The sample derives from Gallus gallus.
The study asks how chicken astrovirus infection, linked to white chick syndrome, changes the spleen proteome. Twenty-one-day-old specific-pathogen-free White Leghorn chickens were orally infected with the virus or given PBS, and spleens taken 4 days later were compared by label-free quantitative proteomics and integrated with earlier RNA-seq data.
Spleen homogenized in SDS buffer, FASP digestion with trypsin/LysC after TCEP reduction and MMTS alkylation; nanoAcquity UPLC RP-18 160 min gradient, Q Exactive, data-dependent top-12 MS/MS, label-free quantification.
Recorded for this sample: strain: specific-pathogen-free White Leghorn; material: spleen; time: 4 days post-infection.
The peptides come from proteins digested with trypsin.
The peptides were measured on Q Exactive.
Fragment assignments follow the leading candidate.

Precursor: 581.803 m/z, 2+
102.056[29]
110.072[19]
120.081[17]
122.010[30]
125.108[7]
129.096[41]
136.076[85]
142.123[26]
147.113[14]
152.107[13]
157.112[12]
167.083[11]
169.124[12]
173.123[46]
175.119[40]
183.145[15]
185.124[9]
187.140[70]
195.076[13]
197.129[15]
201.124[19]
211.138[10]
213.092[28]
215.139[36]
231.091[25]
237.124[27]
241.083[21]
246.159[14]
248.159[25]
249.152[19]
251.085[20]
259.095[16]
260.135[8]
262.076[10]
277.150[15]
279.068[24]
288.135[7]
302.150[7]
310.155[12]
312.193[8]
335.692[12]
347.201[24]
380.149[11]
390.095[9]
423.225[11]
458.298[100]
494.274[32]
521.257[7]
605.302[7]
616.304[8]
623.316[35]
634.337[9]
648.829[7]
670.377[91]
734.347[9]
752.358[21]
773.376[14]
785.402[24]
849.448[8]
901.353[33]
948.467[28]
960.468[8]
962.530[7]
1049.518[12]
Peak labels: y_1 at 147.113 | y_2 at 248.159 | y_4 at 458.298 | y_6 at 670.377 | y_6++ at 335.692 | y_7 at 785.402 | y_8 at 948.467 | y_9 at 1049.518 | b_2 at 215.139 | b_2-H2O at 197.129 | int PIT at 312.193 | int PDPI at 423.225 | immonium Y at 136.076
ID: LTYDPDPITK 99%
Mods: none
Formula: C53H83N11O18
Theoretical neutral mass: 1161.5918 Da
Cleavages seen: 7 of 9
Precursor neutral mass: 1161.591 Da